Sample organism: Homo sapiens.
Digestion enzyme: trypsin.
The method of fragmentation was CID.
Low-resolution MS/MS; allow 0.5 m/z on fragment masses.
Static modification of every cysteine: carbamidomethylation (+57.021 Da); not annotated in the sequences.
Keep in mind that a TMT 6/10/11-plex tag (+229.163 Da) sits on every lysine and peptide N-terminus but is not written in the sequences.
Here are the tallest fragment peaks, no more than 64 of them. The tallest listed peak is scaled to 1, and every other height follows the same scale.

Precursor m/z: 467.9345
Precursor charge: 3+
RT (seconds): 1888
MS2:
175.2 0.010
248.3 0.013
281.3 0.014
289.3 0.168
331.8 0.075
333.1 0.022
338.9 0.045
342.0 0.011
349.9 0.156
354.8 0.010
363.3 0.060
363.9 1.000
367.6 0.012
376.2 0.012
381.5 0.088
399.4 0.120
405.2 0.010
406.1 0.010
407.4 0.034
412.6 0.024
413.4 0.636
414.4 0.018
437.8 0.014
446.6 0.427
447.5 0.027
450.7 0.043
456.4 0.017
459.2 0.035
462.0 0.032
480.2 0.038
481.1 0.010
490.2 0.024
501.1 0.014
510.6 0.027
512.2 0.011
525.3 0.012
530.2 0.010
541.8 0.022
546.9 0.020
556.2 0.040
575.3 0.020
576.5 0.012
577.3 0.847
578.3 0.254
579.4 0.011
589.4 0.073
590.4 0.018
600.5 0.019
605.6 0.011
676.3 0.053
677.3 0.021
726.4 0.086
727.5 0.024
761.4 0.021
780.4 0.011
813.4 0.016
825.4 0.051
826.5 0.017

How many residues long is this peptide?
10 amino acid residues.

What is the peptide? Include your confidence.
M(ox)IVHVPFGTR
Posterior probability: 99%

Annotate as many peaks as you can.
289.3 is y5++; 333.1 is y3; 338.9 is y6++; 363.9 is b4++; 407.4 is y7++; 413.4 is b5++; 480.2 is y4; 481.1 is y4 13C; 490.2 is b2; 577.3 is y5; 578.3 is y5 13C; 589.4 is b3; 590.4 is b3 13C; 676.3 is y6; 677.3 is y6 13C; 726.4 is b4; 727.5 is b4 13C; 825.4 is b5; 826.5 is b5 13C

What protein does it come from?
Biotin--protein ligase (HLCS, P50747), residues 315 to 324.

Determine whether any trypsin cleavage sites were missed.
None present.

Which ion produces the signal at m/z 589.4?
Ion: b3. m/z: 589.4. Corresponds to the first 3 residues (MIV), charge 1+.